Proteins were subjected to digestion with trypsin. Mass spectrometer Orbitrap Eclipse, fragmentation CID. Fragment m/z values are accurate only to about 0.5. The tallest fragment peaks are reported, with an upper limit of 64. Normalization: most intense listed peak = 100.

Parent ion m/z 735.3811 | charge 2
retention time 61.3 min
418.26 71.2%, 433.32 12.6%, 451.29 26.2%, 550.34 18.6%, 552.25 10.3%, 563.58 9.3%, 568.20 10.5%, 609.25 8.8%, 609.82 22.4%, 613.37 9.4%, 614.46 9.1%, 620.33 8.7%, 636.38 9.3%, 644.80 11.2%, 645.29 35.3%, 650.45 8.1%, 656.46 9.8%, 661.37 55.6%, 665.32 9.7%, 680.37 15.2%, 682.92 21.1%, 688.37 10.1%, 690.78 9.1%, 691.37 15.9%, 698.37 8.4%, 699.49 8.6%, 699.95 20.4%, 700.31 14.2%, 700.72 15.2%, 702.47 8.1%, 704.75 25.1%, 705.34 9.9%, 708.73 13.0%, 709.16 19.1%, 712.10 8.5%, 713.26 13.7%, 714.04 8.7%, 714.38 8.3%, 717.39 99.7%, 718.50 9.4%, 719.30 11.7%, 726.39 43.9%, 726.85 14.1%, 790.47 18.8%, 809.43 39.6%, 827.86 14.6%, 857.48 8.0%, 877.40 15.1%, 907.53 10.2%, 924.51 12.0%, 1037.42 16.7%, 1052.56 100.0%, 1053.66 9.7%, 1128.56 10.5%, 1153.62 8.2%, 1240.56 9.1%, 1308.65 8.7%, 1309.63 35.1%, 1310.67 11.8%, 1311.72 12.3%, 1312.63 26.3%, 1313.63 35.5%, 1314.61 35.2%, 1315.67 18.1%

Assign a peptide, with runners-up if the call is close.
[+304.2071]-QLDEFDTAAR
Confidence: 0.99
Runners-up: none

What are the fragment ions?
418.26	y4
433.32	b1
661.37	b3
680.37	y6
726.39	parent-18^2+
790.47	b4
809.43	y7
924.51	y8
1037.42	y9
1052.56	b6
1053.66	b6 13C
1153.62	b7

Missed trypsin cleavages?
No missed cleavages.

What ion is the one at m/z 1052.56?
m/z: 1052.56 | Ion: b6 | Description: the first 6 residues (QLDEFD), charge 1+